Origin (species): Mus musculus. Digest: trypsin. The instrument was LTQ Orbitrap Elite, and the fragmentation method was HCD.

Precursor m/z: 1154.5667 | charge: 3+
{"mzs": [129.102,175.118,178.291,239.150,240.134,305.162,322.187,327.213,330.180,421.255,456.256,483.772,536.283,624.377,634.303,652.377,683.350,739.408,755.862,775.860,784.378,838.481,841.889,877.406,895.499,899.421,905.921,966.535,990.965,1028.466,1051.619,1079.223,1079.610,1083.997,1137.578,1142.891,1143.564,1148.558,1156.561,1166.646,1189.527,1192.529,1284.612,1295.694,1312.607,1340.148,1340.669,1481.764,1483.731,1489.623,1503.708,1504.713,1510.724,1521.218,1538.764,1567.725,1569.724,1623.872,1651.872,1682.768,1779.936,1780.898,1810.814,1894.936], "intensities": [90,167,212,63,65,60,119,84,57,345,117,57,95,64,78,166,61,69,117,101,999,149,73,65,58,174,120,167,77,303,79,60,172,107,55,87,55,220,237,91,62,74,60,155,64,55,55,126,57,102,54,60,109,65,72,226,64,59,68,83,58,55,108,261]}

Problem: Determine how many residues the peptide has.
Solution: Residue count: 33.

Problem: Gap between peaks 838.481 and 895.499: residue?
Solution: A gap of 57.018 fits glycine (G), residue mass 57.021.

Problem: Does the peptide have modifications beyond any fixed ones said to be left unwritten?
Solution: Nope.

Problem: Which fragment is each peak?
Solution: y1 (175.118) | y2-NH3 (305.162) | y2 (322.187) | b3 (327.213) | y3 (421.255) | b4 (456.256) | b10(2+) (483.772) | y4 (536.283) | y10-NH3(2+) (634.303) | b6 (652.377) | y5 (683.350) | b7 (739.408) | y12(2+) (755.862) | y13-NH3(2+) (775.860) | y13(2+) (784.378) | b8 (838.481) | y14(2+) (841.889) | y15(2+) (877.406) | b9 (895.499) | y7 (899.421) | y16(2+) (905.921) | b10 (966.535) | y18(2+) (990.965) | y8 (1028.466) | a11 (1051.619) | b11 (1079.610) | y20(2+) (1083.997) | p-H2O(3+) (1148.558) | y9 (1156.561) | b12 (1166.646) | y10 (1284.612) | b13 (1295.694) | y25(2+) (1312.607) | b15 (1481.764) | y29(2+) (1503.708) | y12 (1510.724) | b30(2+) (1521.218) | b16 (1538.764) | y13 (1567.725) | a17 (1623.872) | b17 (1651.872) | y14 (1682.768) | b19 (1779.936) | y16 (1810.814) | b20 (1894.936)

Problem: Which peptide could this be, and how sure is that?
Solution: GIREPVSVGALSEGEGLGADGPEQKEDTFDVFR
Confidence: 0.99

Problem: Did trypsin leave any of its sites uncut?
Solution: 2, located after R3 and K25.

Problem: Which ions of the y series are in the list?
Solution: y1, y2, y3, y4, y5, y7, y8, y9, y10, y12, y13, y14, y15, y16, y18, y20, y25 and y29.

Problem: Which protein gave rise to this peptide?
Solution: SURP and G-patch domain-containing protein 2 (Sugp2, Q8CH09), residues 1021 to 1053.